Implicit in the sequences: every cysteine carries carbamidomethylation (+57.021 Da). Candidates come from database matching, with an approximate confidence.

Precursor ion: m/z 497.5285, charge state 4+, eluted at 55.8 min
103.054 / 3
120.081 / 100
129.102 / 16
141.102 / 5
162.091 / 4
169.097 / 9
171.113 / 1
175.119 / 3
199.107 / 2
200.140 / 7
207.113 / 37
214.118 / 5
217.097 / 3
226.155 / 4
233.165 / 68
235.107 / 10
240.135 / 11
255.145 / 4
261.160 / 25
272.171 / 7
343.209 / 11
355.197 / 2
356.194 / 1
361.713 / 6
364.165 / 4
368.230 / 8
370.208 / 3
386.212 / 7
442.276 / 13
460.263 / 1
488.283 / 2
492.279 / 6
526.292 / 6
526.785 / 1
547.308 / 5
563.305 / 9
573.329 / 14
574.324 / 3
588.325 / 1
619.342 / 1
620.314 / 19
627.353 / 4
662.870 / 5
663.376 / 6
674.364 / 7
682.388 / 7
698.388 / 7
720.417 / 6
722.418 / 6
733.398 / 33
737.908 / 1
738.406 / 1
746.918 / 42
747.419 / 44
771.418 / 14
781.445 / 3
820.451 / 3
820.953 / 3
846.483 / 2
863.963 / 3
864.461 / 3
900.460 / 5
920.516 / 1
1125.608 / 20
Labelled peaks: 175.119 = y1 | 272.171 = y2 | 343.209 = y3 | 442.276 = y4 | 674.364 = y6 | 771.418 = y7 | 386.212 = y7(2+) | 900.460 = y8 | 1125.608 = y10 | 563.305 = y10(2+) | 627.353 = y11(2+) | 662.870 = y12(2+) | 698.388 = y13(2+) | 746.918 = y14(2+) | 820.451 = y15(2+) | 547.308 = y15(3+) | 863.963 = y16(2+) | 261.160 = b2 | 255.145 = y2-17 | 737.908 = y14-18(2+) | 738.406 = y14-17(2+) | 233.165 = a2 | 141.102 = int PA-28 | 169.097 = int PA | 171.113 = int VA | 199.107 = int PT | 200.140 = int AK | 207.113 = int FS-28 | 217.097 = int FS-18 | 226.155 = int KP | 235.107 = int FS | 240.135 = int PAA | 355.197 = int PKE | 368.230 = int PAAK | 120.081 = immonium F | 663.376 = y12(2+) 13C | 747.419 = y14(2+) 13C | 820.953 = y15(2+) 13C | 864.461 = y16(2+) 13C
Best match: LFSFPAAKPKEPTMVAPR
Confidence in the match: 99%
Also possible: none
Modified residues: none
Elemental formula: C93H147N23O23S
Calculated monoisotopic mass: 1986.0761 Da
Share of listed intensity explained: 77%
Protein: Inverted formin-2 (INF2, Q27J81)
Position in protein: 605-622
Taxon: Homo sapiens

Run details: Taxonomy: Homo sapiens. Experimental condition: extract: whole proteome; method: triplex SILAC (light/medium/heavy), basic reversed-phase fractionation, Q Exactive; silac mix: light DMSO, medium lenalidomide 1 uM, heavy lenalidomide 10 uM; fraction: 02. Digestion: trypsin. Fragmentation | HCD.